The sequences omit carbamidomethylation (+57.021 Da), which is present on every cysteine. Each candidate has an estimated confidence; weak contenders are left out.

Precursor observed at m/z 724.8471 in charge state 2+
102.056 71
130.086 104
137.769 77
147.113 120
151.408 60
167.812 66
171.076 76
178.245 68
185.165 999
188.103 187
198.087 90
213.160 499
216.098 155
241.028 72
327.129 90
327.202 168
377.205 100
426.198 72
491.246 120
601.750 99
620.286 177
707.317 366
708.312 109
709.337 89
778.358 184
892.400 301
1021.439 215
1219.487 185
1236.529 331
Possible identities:
#1 LVNTENASENTEK	99%
Modifications: none; Explained intensity: 83%; Bond coverage: 10 of 12; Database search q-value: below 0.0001; Neutral mass: 1447.680 Da; Residues the ladder does not order: L1-V2, T11-E12
Identified fragments:
185.165 a2
213.160 b2
707.317 y6
1236.529 y11
892.400 y8
1021.439 y9
188.103 int NT-CO
1219.487 y11-NH3
778.358 y7
620.286 y5
327.202 b3
216.098 int NT
491.246 y4
147.113 y1
130.086 y1-NH3
377.205 y3
198.087 int NT-H2O
102.056 immonium E

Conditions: The protein sample was treated with trypsin for digestion. Fragmentation method: HCD.